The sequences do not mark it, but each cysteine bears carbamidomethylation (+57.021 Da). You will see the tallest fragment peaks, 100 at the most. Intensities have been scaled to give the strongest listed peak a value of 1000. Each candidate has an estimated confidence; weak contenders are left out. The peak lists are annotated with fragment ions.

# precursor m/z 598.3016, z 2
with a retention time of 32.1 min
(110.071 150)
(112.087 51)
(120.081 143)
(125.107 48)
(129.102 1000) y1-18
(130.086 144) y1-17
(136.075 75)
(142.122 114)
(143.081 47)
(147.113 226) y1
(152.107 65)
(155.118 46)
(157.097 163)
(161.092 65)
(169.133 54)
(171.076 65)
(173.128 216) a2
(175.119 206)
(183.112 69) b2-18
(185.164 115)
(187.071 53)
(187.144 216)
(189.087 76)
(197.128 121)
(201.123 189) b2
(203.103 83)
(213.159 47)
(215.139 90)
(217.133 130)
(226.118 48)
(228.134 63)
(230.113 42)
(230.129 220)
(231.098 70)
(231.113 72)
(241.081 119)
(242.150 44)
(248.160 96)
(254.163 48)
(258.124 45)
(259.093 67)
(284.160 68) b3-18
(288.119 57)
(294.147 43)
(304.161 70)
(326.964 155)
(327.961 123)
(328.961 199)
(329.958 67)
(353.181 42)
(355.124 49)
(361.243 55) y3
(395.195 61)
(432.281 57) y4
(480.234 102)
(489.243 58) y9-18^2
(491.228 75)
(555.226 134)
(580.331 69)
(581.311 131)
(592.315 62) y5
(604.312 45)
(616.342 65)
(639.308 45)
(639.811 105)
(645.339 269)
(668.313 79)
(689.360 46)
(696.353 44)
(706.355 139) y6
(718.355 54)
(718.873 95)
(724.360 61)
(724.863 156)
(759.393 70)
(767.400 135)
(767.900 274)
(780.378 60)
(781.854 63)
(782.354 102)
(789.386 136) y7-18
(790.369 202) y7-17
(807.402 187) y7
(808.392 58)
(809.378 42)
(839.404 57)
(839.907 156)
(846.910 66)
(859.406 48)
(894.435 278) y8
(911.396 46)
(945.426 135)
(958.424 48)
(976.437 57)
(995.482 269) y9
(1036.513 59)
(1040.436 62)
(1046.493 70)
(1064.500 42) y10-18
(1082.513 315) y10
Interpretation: ISTSTNCATIK - 0.99
Modifications: only the fixed ones
Chemical formula: C48H86N14O19S
Calculated mass: 1194.5914 Da
Matched intensity: 34%
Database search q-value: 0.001
Stretches of unproven order: T9-I10

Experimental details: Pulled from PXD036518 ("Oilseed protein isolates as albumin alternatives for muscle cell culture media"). The study tests bulk oilseed protein isolates from rapeseed, cottonseed and soybean as cheap replacements for recombinant albumin in serum-free media for bovine muscle stem cells. The isolates were characterized by shotgun proteomics to relate their protein composition to their function in culture. The sample: organism: Glycine max; material: soybean protein isolate; extract: alkaline extraction, acid precipitation, soluble at pH 7.2, ultrafiltration 3 kDa. Protease for the digest: trypsin. Instrument: Orbitrap Exploris 480 (fragmentation by HCD).